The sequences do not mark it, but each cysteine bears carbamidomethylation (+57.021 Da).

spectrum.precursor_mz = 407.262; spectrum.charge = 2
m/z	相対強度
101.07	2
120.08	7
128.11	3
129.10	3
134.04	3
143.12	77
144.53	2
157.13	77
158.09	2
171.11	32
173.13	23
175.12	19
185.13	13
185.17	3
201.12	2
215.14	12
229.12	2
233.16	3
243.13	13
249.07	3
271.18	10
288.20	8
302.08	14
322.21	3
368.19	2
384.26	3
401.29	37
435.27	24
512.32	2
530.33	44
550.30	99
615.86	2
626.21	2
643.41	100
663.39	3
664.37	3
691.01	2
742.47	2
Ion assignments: 175.12: y1, 288.20: y2, 401.29: y3, 530.33: y4, 643.41: y5, 322.21: y5++, 171.11: b2, 158.09: y1-NH3, 271.18: y2-NH3, 384.26: y3-NH3, 512.32: y4-H2O, 143.12: a2, 215.14: int LE-CO, 243.13: int LE
First choice: AVLEIIR
Certainty: 0.99
PTMs: none | Calculated monoisotopic mass: 812.5120 Da | Share of listed intensity explained: 55% | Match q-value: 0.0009 | Protein: Energy-coupling factor transporter ATPase (BSQ49_01685, A0A3Q8CAU4) | Organism: Liquorilactobacillus hordei | Measured neutral mass: 812.509 Da | Residues the ladder does not order: A1-V2

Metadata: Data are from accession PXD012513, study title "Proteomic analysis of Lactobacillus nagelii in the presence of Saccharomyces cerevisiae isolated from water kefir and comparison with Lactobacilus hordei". Recorded for this sample: organism: Liquorilactobacillus hordei; strain: TMW 1.1822; material: whole culture cells; treatment: none (single culture); time: 10 hour; medium: water kefir medium. Proteins were cut into peptides with trypsin. Mass spectrometer Q Exactive HF, fragmentation HCD.